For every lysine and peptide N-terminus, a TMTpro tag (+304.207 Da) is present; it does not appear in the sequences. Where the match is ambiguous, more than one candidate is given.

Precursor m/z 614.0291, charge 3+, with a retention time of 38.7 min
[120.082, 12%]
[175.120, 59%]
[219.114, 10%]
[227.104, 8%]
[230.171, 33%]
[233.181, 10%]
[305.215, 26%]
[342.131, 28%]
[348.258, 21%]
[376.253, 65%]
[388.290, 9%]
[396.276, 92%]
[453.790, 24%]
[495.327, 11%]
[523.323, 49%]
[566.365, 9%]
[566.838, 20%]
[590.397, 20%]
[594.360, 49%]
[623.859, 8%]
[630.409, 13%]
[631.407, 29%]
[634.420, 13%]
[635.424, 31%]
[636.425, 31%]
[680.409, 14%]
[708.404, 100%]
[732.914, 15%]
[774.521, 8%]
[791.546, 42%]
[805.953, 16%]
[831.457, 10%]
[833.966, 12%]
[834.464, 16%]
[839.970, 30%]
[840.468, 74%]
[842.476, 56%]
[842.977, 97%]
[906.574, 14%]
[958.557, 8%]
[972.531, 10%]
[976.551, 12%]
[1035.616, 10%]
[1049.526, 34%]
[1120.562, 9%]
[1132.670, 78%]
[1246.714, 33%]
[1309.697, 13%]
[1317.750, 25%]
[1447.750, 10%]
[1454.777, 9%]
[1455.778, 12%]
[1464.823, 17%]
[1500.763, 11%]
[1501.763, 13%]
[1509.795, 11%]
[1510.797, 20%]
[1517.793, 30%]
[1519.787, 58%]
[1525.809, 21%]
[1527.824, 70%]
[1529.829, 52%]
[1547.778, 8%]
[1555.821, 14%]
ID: AFANPEDALKR - 99%
PTMs: only the fixed ones
Formula: C70[13C]14H136N18[15N]4O23
Monoisotopic mass: 1839.0500 Da
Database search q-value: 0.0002
From protein: Prostaglandin E synthase (Ptges, Q9JM51)
Taxon: Mus musculus
Measured neutral mass: 1839.065 Da
Assignments: 175.120 is y1; 791.546 is y4; 396.276 is y4²⁺; 906.574 is y5; 453.790 is y5²⁺; 1035.616 is y6; 1132.670 is y7; 566.838 is y7²⁺; 1246.714 is y8; 623.859 is y8²⁺; 1317.750 is y9; 1464.823 is y10; 732.914 is y10²⁺; 376.253 is b1; 523.323 is b2; 594.360 is b3; 708.404 is b4; 1049.526 is b7; 1120.562 is b8; 590.397 is y2-NH3; 774.521 is y4-NH3; 348.258 is a1; 495.327 is a2; 566.365 is a3; 680.409 is a4; 219.114 is FA internal; 227.104 is PE internal; 342.131 is PED internal; 958.557 is PEDALK internal; 120.082 is immonium F; 305.215 is tag ion

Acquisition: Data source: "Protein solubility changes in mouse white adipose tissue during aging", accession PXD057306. The sample originates from Mus musculus. The sample: run type: fraction series; material: white adipose tissue; fraction: basic pH reverse phase fraction 34. Peptides were produced with trypsin as the protease. Mass spectrometer Q Exactive HF, fragmentation HCD.